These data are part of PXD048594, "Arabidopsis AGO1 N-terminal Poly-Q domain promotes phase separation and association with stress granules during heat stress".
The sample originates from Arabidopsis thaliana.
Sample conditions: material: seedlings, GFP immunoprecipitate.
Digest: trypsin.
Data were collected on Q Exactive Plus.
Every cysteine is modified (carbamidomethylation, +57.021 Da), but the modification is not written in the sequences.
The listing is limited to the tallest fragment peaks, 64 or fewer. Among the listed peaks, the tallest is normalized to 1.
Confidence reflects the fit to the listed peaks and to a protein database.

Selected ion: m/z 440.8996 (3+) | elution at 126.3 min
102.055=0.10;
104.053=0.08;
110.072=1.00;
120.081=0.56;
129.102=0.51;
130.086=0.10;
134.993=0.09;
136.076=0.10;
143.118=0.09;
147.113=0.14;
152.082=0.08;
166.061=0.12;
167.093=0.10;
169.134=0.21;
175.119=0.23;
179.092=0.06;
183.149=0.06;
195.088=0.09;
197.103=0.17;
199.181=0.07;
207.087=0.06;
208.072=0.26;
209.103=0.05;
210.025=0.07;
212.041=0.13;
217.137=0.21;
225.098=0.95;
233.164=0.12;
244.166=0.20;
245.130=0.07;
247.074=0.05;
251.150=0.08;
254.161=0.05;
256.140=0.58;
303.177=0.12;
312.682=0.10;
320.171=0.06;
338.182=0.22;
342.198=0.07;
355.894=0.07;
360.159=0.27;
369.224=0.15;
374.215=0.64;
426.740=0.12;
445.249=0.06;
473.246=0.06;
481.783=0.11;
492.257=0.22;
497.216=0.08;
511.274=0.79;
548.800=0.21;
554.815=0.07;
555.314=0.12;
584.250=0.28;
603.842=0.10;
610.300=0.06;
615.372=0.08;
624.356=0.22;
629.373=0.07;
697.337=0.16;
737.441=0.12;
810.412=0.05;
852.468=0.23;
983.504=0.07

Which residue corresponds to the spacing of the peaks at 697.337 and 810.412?
The match is leucine or isoleucine (L/I): gap 113.075, residue mass 113.084.

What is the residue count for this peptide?
It contains 11 residues.

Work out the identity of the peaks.
y1 +R = 175.119; y2 +Q = 303.177; y3 +A = 374.215; y4 +H = 511.274; y4²⁺ = 256.140; y5 +L = 624.356; y5²⁺ = 312.682; y6 +L = 737.441; y6²⁺ = 369.224; y7 +D = 852.468; y7²⁺ = 426.740; y8 +M = 983.504; y8²⁺ = 492.257; y9²⁺ +L = 548.800; b2 +SH = 225.098; b3 +L = 338.182; b5 +MD = 584.250; b6 +L = 697.337; b7 +L = 810.412; b2-H2O = 207.087; b3-H2O = 320.171; a2 = 197.103; internal HA = 209.103; internal LM-CO = 217.137; internal LM = 245.130; internal MD = 247.074; internal HL = 251.150; internal LMD = 360.159; internal LMDL = 473.246; internal HLMD = 497.216; imm M = 104.053; imm H = 110.072

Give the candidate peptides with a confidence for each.
1. SHLMDLLHAQR, confident, 99%

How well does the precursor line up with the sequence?
The m/z calculates to 440.8996, so the error is +0.1 ppm.

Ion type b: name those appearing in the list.
b2, b3, b5, b6 and b7.

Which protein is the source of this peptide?
DEAD-box ATP-dependent RNA helicase 37 (RH37, Q84W89), residues 400 to 410 (other genes whose proteins hold it: 5).